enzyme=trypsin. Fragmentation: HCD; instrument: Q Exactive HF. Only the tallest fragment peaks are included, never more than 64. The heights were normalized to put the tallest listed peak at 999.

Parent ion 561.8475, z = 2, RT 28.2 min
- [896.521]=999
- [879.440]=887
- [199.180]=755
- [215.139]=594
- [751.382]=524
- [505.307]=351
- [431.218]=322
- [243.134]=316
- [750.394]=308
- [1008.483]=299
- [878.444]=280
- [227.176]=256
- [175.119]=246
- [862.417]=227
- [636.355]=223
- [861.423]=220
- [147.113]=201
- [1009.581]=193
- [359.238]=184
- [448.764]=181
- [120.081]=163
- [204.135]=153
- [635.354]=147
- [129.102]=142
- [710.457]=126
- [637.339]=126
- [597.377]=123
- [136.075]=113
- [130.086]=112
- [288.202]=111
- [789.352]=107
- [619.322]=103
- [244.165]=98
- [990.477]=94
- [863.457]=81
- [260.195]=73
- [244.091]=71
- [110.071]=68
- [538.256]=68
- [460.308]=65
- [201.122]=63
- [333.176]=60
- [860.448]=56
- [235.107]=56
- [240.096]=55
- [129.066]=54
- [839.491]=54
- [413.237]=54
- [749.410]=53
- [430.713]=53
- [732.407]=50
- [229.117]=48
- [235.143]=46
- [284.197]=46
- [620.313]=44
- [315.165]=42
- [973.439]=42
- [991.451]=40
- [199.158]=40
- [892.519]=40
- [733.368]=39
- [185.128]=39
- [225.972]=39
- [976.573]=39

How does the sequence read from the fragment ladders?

Since the precursor at m/z 561.8475 has charge 2+, its neutral mass is 1121.680 Da.

y-ion series, C-terminus onward, starting at 19.018 (water plus a proton):
y1 147.113: +128.095 = K
y2 260.195: +113.082 = L/I
y4 460.308: +200.113 = a gap (could be L/I + S, or T + V, in either order)
y5 597.377: +137.069 = H
y6 710.457: +113.080 = L/I
y7 839.491: +129.034 = E
y8 896.521: +57.030 = G
Gap from the last y ion to MH+: 226.17 = a gap consistent with L/I + L/I

b series (read from the N-terminus; start 1.007, a proton):
b2 227.176: +226.169 = a gap consistent with L/I + L/I
b3 284.197: +57.021 = G
b4 413.237: +129.040 = E
b 976.573: +563.336 = an open gap
Interval from the last b ion to the full peptide (MH+ less H2O): 128.10 = K

These singly charged ions give only part of the sequence: <gap 226.169>GELH<gap 200.113>LK. L = Leu or Ile.

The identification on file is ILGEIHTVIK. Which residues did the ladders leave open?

226.169: IL, 226.168 by calculation
200.113: TV, 200.116 by calculation
Whole peptide: calculated 1121.681 Da, measured 1121.680.

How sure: 99%
Matched peaks: 110.071 = imm. H; 129.102 = y1-H2O; 130.086 = y1-NH3; 147.113 = y1; 199.180 = a2; 227.176 = b2; 260.195 = y2; 284.197 = b3; 413.237 = b4; 448.764 = y8^2; 460.308 = y4; 505.307 = y9^2; 597.377 = y5; 710.457 = y6; 839.491 = y7; 896.521 = y8; 976.573 = b9